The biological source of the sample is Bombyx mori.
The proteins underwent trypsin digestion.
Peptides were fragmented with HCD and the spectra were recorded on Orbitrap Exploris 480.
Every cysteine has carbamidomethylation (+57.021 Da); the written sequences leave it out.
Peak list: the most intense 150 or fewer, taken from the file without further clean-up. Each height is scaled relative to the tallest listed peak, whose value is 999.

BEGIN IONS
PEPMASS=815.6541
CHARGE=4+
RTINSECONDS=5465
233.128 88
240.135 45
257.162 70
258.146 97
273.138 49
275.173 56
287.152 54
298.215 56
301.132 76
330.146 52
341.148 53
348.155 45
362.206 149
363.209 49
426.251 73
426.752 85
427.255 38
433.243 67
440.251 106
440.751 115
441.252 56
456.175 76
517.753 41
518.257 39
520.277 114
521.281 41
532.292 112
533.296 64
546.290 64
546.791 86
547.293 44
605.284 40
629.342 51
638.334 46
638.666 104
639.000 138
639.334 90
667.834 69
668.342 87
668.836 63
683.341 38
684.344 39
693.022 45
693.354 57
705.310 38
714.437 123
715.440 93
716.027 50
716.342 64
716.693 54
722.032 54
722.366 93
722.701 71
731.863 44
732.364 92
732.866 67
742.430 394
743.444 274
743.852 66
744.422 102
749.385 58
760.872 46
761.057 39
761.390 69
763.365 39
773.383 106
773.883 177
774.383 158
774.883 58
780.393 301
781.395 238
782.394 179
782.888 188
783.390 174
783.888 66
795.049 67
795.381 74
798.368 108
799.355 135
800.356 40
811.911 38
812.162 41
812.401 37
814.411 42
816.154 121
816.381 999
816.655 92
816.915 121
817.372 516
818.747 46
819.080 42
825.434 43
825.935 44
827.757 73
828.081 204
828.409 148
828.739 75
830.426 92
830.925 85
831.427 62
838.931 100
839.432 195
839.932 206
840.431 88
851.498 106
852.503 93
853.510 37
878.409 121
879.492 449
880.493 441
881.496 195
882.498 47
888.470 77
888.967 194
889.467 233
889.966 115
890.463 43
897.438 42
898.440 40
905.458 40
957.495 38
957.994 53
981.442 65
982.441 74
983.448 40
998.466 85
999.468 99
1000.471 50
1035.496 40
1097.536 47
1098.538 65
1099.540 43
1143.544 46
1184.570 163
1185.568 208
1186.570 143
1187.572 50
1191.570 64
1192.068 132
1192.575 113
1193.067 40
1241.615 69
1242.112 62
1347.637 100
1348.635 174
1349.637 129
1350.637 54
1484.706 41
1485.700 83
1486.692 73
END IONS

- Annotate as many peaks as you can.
  275.17 y2 +QK | 362.21 y3 +S | 433.24 y4 +A | 520.28 y5 +S | 683.34 y6 +Y | 780.39 y7 +P | 998.47 y8 +W(+31.99) | 1097.54 y9 +V | 1184.57 y10 +S | 1347.64 y11 +Y | 1484.71 y12 +H | 532.29 b4 | 629.34 b5 +P | 742.43 b6 +L | 879.49 b7 +H | 440.25 b7²⁺ | 546.29 b9²⁺ +PD | 667.83 b11²⁺ +QD | 731.86 b12²⁺ +Q | 838.93 b14²⁺ +TL | 888.47 b15²⁺ +V | 638.33 b16³⁺ +H | 257.16 y2-H2O | 258.15 y2-NH3 | 763.37 y7-NH3 | 981.44 y8-NH3 | 287.15 b2-NH3 | 773.38 b13-H2O²⁺ | 714.44 a6 | 851.50 a7 | 341.15 int(PDQ) | 456.18 int(PDQD) | 363.21 y3+i | 440.75 b7²⁺+i | 441.25 b7²⁺+2i | 521.28 y5+i | 533.30 b4+i | 546.79 b9²⁺+i | 547.29 b9²⁺+2i | 638.67 b16³⁺+i | 639.00 b16³⁺+2i | 639.33 b16³⁺+3i | 668.34 b11²⁺+i | 715.44 a6+i | 773.88 b13-H2O²⁺+i | 774.38 b13-H2O²⁺+2i | 774.88 b13-H2O²⁺+3i | 781.40 y7+i | 782.39 y7+2i | 839.43 b14²⁺+i | 839.93 b14²⁺+2i | 840.43 b14²⁺+3i | 852.50 a7+i | 853.51 a7+2i | 880.49 b7+i | 881.50 b7+2i | 882.50 b7+3i | 982.44 y8-NH3+i | 983.45 y8-NH3+2i | 999.47 y8+i | 1000.47 y8+2i | 1185.57 y10+i | 1186.57 y10+2i | 1187.57 y10+3i

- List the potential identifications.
  FRVEPLHPDQDQTLVHYSVW(+31.99)PYSASQK
Conf.: 0.90

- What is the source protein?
  Vitellogenin (VG, Q27309), residues 1031 to 1057; the same sequence is also encoded elsewhere (other genes: 1).

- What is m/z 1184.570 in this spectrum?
  Peak m/z 1184.570 -> y10: the last 10 residues (SVWPYSASQK), charge 1+.

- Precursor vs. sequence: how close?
  m/z calculated: 815.6506. Resulting error: +4.3 ppm.

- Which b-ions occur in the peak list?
  b4, b5, b6, b7, b9, b11, b12, b14, b15 and b16.